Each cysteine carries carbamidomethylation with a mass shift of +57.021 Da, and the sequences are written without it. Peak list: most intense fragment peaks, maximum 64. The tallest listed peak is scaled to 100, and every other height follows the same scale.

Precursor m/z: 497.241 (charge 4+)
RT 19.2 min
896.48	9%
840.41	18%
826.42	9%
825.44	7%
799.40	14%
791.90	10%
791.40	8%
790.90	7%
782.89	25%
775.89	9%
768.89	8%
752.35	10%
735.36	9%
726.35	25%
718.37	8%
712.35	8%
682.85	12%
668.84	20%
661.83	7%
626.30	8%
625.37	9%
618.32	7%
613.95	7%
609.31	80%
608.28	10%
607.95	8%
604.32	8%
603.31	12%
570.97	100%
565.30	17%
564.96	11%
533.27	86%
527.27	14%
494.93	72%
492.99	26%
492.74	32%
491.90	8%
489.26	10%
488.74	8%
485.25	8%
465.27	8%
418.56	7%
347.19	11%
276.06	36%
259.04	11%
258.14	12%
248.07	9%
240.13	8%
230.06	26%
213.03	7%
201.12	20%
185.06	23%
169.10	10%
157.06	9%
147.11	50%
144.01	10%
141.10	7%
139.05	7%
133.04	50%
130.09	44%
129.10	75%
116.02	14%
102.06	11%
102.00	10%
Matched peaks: {"102.06": "immonium E", "129.10": "y1-H2O", "130.09": "y1-NH3", "133.04": "a1", "147.11": "y1", "201.12": "VT internal", "248.07": "a2", "258.14": "y2-H2O", "276.06": "b2", "347.19": "y3", "418.56": "y10 3+", "492.74": "precursor-H2O 4+", "492.99": "precursor-NH3 4+", "494.93": "y12 3+", "533.27": "y13 3+", "570.97": "y14 3+", "609.31": "y15 3+", "613.95": "b15 3+", "682.85": "y11-NH3 2+", "790.90": "y13-NH3 2+", "791.40": "y13-NH3 2+ 13C", "791.90": "y13-NH3 2+ 13C2", "799.40": "y13 2+"}
Shortlist: {"CDLDTQRQVTRHEAEK": 0.99}
Modifications: only the fixed ones | Theoretical neutral mass: 1984.9385 Da | Backbone bonds with an ion: 7 of 15 | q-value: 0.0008 | From protein: Ras-related protein Rab-39B (RAB39B, Q96DA2) | Position in protein: 125-140 | Organism: Homo sapiens

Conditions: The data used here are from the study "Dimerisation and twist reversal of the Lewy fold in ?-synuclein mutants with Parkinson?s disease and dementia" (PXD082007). The specimen is from Homo sapiens. Sample conditions: material: brain; extract: sarkosyl-insoluble fraction; method: label-free LC-MS/MS, Q Exactive Plus. Protease for the digest: trypsin. How were the ions fragmented? By HCD.